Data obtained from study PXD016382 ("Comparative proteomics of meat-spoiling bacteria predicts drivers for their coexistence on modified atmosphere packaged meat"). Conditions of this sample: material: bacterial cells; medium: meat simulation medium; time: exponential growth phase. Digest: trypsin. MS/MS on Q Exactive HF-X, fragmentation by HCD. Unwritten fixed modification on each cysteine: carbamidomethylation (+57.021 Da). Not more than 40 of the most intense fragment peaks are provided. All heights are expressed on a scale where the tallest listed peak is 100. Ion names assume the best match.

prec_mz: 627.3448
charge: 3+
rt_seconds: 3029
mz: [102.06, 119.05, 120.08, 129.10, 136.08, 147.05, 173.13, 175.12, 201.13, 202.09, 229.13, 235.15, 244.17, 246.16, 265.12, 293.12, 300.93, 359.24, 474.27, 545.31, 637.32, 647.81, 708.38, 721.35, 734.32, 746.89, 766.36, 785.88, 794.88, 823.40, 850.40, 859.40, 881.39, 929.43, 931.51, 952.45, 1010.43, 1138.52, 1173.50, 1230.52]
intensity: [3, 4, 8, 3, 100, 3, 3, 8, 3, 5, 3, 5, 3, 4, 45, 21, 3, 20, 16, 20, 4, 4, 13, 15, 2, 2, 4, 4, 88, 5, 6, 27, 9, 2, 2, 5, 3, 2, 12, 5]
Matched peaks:
mz,ion
136.08,imm(Y)
120.08,imm(F)
235.15,a2
931.51,y9
Shortlist:
1) VYSLGQTTVIFSGAATHK (low)
Observed mass: 1879.013 Da